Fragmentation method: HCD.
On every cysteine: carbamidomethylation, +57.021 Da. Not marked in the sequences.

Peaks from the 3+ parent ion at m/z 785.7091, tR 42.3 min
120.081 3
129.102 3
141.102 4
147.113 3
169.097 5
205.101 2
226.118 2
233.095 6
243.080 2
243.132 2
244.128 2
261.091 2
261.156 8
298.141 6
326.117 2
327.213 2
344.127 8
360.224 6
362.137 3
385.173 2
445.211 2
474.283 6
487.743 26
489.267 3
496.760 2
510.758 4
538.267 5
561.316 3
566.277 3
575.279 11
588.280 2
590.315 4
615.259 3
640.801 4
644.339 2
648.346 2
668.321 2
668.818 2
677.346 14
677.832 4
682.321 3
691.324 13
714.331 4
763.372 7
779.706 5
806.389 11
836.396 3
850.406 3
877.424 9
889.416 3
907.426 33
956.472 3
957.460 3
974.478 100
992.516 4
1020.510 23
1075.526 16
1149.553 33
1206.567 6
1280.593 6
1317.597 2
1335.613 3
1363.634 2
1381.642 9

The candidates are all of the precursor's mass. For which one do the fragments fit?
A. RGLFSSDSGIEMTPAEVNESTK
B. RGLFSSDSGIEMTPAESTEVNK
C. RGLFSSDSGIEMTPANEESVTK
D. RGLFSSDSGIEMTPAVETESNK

(B)
Matching b and y ions: 27 for A, 29 for B, 25 for C and 27 for D.

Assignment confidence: 0.99
Assigned peaks: 147.113 -> y1; 261.156 -> y2; 360.224 -> y3; 489.267 -> y4; 590.315 -> y5; 677.346 -> y6; 806.389 -> y7; 877.424 -> y8; 974.478 -> y9; 487.743 -> y9^2+; 1075.526 -> y10; 538.267 -> y10^2+; 1206.567 -> y11; 1335.613 -> y12; 327.213 -> b3; 474.283 -> b4; 561.316 -> b5; 648.346 -> b6; 763.372 -> b7; 850.406 -> b8; 907.426 -> b9; 1020.510 -> b10; 510.758 -> b10^2+; 1149.553 -> b11; 575.279 -> b11^2+; 1280.593 -> b12; 640.801 -> b12^2+; 1381.642 -> b13; 691.324 -> b13^2+; 129.102 -> y1-18; 244.128 -> y2-17; 956.472 -> y9-18; 957.460 -> y9-17; 1317.597 -> y12-18; 889.416 -> b9-18; 445.211 -> b9-18^2+; 566.277 -> b11-18^2+; 1363.634 -> b13-18; 682.321 -> b13-18^2+; 992.516 -> a10; 779.706 -> precursor-18^3+; 141.102 -> int(PA-28); 169.097 -> int(PA); 205.101 -> int(MT-28); 233.095 -> int(MT); 243.080 -> int(EM-18); 243.132 -> int(IE); 261.091 -> int(EM); 298.141 -> int(PAE); 344.127 -> int(EMT-18); 362.137 -> int(EMT); 385.173 -> int(PAES); 615.259 -> int(PAESTE); 120.081 -> imm. F